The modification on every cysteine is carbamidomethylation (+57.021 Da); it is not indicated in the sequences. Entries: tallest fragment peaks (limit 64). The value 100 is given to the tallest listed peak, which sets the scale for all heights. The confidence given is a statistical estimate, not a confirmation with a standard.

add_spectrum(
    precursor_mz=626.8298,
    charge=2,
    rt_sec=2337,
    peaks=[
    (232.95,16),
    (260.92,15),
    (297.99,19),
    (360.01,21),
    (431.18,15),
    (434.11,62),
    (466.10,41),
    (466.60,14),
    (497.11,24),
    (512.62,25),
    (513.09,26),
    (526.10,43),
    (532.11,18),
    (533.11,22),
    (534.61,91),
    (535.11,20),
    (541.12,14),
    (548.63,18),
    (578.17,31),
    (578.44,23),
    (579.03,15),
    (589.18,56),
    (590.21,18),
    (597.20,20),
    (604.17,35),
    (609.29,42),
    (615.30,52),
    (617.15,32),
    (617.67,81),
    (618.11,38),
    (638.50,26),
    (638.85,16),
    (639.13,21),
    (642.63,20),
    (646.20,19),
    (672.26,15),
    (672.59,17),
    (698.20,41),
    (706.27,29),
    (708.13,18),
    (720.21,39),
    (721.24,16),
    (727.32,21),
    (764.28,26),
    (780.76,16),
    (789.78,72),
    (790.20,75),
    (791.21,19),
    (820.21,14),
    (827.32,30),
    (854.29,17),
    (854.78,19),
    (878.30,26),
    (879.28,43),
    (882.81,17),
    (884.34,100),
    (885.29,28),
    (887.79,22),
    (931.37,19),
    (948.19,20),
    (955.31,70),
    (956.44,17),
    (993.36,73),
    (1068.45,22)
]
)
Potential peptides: {"IALAGETASYTR": 0.99}
PTMs: none | Mass error: -0.7 ppm | Backbone bonds with an ion: 7 of 11 | Order taken from the database: I1-A2, S9-R12
Labelled peaks: y8 884.34; y10++ 534.61; precursor-H2O++ 617.67; y9 955.31; y4 526.10; y6 698.20; y7 827.32; y8 isotope 885.29; y10 1068.45; b8 727.32; y5 597.20; b3 297.99; y9 isotope 956.44

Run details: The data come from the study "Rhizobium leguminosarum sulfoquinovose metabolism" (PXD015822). The sample derives from Rhizobium cf. leguminosarum. Protein digestion was performed with trypsin. The spectra come from LTQ Orbitrap Elite, and fragmentation was by CID. Low-resolution MS/MS; allow 0.5 m/z on fragment masses.